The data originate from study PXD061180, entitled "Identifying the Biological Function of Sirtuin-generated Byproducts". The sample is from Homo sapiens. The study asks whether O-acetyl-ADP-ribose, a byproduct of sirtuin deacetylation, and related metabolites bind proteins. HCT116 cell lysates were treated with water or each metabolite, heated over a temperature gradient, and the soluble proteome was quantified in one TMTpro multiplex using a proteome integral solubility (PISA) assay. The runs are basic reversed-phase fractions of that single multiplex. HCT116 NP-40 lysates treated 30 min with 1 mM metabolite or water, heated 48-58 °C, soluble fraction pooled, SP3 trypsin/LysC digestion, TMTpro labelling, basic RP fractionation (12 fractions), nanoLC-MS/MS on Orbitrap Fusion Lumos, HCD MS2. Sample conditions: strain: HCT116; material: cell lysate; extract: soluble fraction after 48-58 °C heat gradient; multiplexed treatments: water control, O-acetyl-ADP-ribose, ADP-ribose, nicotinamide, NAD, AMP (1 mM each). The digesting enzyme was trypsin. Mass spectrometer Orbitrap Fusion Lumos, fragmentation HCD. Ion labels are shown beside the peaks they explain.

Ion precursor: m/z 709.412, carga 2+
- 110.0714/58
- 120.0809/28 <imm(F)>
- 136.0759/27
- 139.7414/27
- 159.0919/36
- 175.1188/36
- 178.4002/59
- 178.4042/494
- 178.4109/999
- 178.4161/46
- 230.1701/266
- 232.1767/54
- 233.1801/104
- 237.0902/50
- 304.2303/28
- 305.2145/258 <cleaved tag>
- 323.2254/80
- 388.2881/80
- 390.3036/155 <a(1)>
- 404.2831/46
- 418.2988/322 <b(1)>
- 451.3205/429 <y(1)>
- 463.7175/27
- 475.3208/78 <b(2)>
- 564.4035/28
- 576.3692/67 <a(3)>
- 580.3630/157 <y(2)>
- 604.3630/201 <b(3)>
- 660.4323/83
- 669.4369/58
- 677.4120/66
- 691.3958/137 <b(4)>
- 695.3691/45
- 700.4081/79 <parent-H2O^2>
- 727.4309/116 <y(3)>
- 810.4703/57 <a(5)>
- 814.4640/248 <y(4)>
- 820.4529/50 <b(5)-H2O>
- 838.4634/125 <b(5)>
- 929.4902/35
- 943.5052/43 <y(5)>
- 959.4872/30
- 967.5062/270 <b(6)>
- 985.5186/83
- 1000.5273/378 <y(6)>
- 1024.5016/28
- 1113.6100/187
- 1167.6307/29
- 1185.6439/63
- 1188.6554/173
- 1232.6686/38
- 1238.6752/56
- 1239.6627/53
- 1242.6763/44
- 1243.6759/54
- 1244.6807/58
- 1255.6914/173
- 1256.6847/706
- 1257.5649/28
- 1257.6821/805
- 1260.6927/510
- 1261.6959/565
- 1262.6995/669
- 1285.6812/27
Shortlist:
#1 [TMTpro]-LGESFEK[TMTpro], 0.99
Calculated monoisotopic mass: 1416.8110 Da; Intensity explained: 31%; Bond coverage: 6 of 6; Precursor neutral mass: 1416.809 Da